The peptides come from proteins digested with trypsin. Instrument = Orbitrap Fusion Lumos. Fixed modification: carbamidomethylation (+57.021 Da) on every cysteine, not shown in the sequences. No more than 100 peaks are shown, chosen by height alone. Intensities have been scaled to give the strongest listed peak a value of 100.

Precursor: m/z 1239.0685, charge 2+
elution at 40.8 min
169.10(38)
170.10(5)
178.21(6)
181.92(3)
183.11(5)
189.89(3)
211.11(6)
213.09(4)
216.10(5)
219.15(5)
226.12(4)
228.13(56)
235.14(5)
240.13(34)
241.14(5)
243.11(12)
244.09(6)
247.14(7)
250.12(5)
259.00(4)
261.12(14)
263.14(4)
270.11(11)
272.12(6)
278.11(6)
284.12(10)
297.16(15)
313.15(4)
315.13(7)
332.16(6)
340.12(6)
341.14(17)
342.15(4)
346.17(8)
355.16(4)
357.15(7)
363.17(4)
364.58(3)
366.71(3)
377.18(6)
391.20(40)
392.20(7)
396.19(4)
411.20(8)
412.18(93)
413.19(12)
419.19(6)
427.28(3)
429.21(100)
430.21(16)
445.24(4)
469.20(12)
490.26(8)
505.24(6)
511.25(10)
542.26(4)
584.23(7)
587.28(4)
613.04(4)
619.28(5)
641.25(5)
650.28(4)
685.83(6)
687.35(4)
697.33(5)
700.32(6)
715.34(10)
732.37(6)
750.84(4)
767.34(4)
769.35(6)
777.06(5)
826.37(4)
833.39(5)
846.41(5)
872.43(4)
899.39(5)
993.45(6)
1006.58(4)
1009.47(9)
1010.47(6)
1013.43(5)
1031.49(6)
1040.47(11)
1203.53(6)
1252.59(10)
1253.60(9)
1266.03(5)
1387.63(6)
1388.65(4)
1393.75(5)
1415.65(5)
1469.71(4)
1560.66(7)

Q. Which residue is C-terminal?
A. That is asparagine (N).

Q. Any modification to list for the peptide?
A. No, none to report.

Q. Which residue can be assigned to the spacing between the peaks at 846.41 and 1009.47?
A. A difference of 163.06 is observed; it matches tyrosine (Y), residue mass 163.06.

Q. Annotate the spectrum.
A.
- y3 +AGN, 261.12
- y4 +A, 332.16
- y5 +P, 429.21
- y8 +VGD, 700.32
- b2 +LN, 228.13
- b3 +Y, 391.20
- b4 +V, 490.26
- b6 +NQ, 732.37
- b7 +N, 846.41
- b8 +Y, 1009.47
- b10 +KD, 1252.59
- b11 +Y, 1415.65
- y3-H2O, 243.11
- y3-NH3, 244.09
- y4-NH3, 315.13
- y5-NH3, 412.18
- y7-NH3, 584.23
- b2-NH3, 211.11
- b5-NH3, 587.28
- b6-NH3, 715.34
- PA internal, 169.10
- DP internal, 213.09
- SQ internal, 216.10
- FV-CO internal, 219.15
- YV-CO internal, 235.14
- PAA internal, 240.13
- FV internal, 247.14
- NY-CO internal, 250.12
- YV internal, 263.14
- GDP internal, 270.11
- VGD internal, 272.12
- NY internal, 278.11
- DPA internal, 284.12
- PAAG internal, 297.16
- GDPA internal, 341.14
- DPAA internal, 355.16
- NQN internal, 357.15
- SQF internal, 363.17
- NYV internal, 377.18
- FVGD internal, 419.19
- YVNQ internal, 505.24
- PA internal M+1, 170.10
- PAA internal M+1, 241.14
- GDPA internal M+1, 342.15
- b3 M+1, 392.20
- y5-NH3 M+1, 413.19
- y5 M+1, 430.21
- b8 M+1, 1010.47
- b10 M+1, 1253.60

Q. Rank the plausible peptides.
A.
  LNYVNQNYKDYSQFVGDPAAGN, probability 0.99

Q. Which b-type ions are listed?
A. b2, b3, b4, b6, b7, b8, b10 and b11.

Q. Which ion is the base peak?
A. The ion y5 accounts for m/z 429.21: the last 5 residues (PAAGN), charge 1+.

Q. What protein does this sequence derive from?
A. Porin (Fjoh_1779, A5FJ03), residues 442 to 463.

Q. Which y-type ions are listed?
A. y3, y4, y5 and y8.